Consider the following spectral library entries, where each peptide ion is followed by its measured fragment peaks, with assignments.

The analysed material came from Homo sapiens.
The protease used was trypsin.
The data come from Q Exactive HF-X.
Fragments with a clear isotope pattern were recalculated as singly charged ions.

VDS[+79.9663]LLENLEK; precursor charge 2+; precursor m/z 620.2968
215.103 <153> b2
223.092 <52>
258.146 <74> y2-H2O
258.960 <71>
270.144 <111>
276.156 <114> y2
277.844 <58>
284.124 <393> b3-H3PO4
298.141 <119>
357.179 <121> int(LEN)
369.214 <155>
397.212 <138> b4-H3PO4
489.941 <70>
503.285 <185> y4
510.286 <59>
556.817 <67>
571.308 <70> parent-H3PO4 2+
632.326 <386> y5
720.961 <57>
745.410 <646> y6
802.191 <61>
858.493 <133> y7
927.516 <187> y8-H3PO4
1042.545 <999> y9-H3PO4
How sure: firm, 99%